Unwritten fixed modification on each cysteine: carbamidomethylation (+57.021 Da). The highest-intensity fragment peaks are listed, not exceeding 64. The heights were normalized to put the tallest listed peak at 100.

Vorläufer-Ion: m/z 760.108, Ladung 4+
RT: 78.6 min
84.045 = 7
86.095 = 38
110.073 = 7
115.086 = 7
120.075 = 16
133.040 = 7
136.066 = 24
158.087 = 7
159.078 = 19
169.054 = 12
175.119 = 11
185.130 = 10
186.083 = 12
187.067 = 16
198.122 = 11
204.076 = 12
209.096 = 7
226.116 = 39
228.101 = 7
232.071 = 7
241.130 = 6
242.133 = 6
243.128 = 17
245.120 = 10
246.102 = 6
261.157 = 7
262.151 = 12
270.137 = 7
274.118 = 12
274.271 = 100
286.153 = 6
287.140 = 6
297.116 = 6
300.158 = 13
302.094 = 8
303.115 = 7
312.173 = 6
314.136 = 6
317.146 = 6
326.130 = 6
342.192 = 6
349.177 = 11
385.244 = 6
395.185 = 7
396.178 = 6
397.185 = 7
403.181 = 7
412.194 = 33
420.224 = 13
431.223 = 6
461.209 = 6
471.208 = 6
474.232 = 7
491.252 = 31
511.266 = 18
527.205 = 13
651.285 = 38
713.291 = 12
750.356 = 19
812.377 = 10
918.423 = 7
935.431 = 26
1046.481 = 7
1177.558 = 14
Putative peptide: DADPQWVIEGLMTGSFLNQGQVCAASSR
Chance of being right: 0.99
PTMs: only the fixed ones
Molecular formula: C129H201N37O44S2
Calculated mass: 3036.4070 Da
Matched intensity: 65%
Cleavages seen: 14 of 27
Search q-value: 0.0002
Observed mass: 3036.403 Da
Order not fixed by the main ion series: D1-A2, P4-Q5, I8-L17, N18-Q19, G20-Q21
Ions assigned: {"84.045": "imm. E-H2O", "86.095": "imm. L/I", "133.040": "imm. C(cam)", "158.087": "y1-NH3", "159.078": "a2", "169.054": "b2-H2O", "175.119": "y1", "186.083": "internal QG", "187.067": "b2", "198.122": "internal PQ-CO", "204.076": "internal CA-CO", "226.116": "internal PQ", "232.071": "internal CA", "243.128": "internal IE", "245.120": "y2-NH3", "261.157": "internal FL", "262.151": "y2", "286.153": "internal WV", "300.158": "internal IEG", "302.094": "b3", "303.115": "internal CAA", "317.146": "y6-H2O++", "349.177": "y3", "403.181": "y4-NH3", "412.194": "internal PQW", "420.224": "y4", "474.232": "y5-NH3", "491.252": "y5", "511.266": "internal PQWV", "527.205": "b5", "651.285": "y6", "713.291": "b6", "750.356": "y7", "812.377": "b7", "918.423": "y9-NH3", "935.431": "y9", "1046.481": "y10-NH3", "1177.558": "y11"}

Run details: Proteins were cut into peptides with trypsin.